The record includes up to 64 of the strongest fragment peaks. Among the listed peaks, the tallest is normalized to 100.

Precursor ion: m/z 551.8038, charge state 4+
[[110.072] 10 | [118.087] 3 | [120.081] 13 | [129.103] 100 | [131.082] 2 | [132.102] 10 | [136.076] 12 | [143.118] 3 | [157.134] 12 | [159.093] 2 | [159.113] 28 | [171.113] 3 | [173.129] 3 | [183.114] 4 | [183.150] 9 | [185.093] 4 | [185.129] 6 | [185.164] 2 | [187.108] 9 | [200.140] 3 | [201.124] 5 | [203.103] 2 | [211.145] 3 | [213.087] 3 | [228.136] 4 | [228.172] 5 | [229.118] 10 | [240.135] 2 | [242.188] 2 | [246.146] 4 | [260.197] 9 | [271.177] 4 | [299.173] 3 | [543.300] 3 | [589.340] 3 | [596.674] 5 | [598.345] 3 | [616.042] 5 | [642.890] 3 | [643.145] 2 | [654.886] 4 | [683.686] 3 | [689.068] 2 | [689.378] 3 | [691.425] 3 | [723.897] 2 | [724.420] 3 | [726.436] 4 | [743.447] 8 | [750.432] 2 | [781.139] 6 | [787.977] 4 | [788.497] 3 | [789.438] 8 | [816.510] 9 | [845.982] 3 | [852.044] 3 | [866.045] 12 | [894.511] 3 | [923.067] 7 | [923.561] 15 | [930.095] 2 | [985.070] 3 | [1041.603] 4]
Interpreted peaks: {"110.072": "H immonium", "132.102": "y1", "159.113": "a2", "187.108": "b2", "242.188": "y2-H2O", "260.197": "y2", "596.674": "y16^3", "689.378": "y12^2", "789.438": "y14^2", "845.982": "y15^2", "894.511": "y16^2", "1041.603": "y9"}
Shortlist: {"SVETPLSIQAHPNKELAEKL": "90%"}
Modified residues: none
Elemental formula: C97H162N26O32
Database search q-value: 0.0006
Protein match: Mannose-6-phosphate isomerase (MPI, P34949)
Residues: 102-121
Observed mass: 2203.186 Da
Stretches of unproven order: S1-V2, E3-T4, S7-I8, Q9-H11, P12-E18

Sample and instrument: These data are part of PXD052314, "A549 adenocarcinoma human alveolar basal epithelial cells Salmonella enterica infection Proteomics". Species in the dataset: Escherichia coli and Homo sapiens. A549 cells infected with Salmonella enterica; MAPP proteasome-peptide isolation, proteasome pull-down and whole-cell extract; trypsin digestion for shotgun; label-free LC-MS/MS on Orbitrap Exploris 480. Sample details: strain: A549; material: cells. Protease treatment was omitted before the peptides were measured. How were the spectra acquired? On Orbitrap Exploris 480, using HCD.